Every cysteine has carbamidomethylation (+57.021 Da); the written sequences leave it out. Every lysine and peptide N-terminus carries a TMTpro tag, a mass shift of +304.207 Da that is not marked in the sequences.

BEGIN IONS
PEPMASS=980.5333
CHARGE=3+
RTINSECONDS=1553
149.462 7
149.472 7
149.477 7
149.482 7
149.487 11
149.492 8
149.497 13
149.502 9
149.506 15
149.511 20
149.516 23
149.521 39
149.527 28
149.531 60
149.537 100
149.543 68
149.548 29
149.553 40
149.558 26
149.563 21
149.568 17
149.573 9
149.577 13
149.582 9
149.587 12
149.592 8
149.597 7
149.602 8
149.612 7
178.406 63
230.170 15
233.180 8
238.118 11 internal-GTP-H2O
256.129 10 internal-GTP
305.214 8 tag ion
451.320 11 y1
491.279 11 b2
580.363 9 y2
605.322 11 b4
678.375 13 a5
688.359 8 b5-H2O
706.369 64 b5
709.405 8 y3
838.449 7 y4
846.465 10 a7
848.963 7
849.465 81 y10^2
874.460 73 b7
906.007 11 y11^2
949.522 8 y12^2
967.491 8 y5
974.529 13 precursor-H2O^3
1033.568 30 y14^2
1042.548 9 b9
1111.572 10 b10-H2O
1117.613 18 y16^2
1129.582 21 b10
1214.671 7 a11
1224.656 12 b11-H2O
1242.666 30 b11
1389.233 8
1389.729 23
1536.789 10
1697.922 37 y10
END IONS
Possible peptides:
1. GEGGTPAPASLPGGSKEEEEK - 99%
Mods: only the fixed ones; Formula: C108[13C]21H210N26[15N]6O44; Theoretical neutral mass: 2938.5705 Da; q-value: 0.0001; Protein: Zinc finger protein 385A (ZNF385A, Q96PM9); Position in protein: 176-196; Species: Homo sapiens

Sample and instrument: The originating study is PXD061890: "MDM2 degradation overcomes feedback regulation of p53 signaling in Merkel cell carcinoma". The biological source of the sample is Homo sapiens. The proteins were cleaved with trypsin. Fragmentation: HCD; instrument: Orbitrap Fusion Lumos.